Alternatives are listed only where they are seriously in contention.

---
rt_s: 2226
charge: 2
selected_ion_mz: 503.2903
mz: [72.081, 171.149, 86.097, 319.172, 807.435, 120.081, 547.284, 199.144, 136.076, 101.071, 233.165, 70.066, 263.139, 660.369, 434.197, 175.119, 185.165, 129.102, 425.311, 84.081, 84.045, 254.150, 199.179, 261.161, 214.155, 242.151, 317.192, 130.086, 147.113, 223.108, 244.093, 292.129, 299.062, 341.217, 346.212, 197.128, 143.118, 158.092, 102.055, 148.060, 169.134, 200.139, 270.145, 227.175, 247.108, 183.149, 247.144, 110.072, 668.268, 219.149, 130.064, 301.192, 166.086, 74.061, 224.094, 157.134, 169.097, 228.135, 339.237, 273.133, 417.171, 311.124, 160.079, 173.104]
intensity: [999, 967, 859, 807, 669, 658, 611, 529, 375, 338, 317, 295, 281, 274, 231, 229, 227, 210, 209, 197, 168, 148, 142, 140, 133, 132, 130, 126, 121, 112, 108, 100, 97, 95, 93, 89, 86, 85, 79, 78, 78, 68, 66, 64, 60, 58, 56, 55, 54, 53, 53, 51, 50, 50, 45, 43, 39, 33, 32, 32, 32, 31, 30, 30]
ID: VVFLIDGSR
Chance of being right: 0.99
Modified residues: none; Molecular formula: C46H76N12O13; Cleavages seen: 6 of 8; Source protein: Collagen alpha-3(VI) chain (Col6a3, E9PWQ3); Protein positions: 1231-1239; Protein's organism: Mus musculus; Cleavage: one end was not made by the enzyme; Residues whose order the peaks leave open: G7-S8
Peak labels: 72.081 V immonium, 86.097 L/I immonium, 120.081 F immonium, 158.092 y1-NH3, 171.149 a2, 175.119 y1, 199.144 b2, 199.179 int. LI-CO, 219.149 int. VF-CO, 227.175 int. LI, 233.165 int. FL-CO, 247.144 int. VF, 261.161 int. FL, 319.172 y3, 346.212 b3, 417.171 y4-NH3, 434.197 y4, 547.284 y5, 660.369 y6, 807.435 y7

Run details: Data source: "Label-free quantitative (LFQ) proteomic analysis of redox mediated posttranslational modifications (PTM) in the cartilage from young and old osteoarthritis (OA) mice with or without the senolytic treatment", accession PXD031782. Origin (species): Mus musculus. Recorded for this sample: strain: C57BL/6; material: knee joint cartilage; health: osteoarthritis (anterior cruciate ligament transection). The protein sample was treated with trypsin for digestion. Instrument | Q Exactive HF.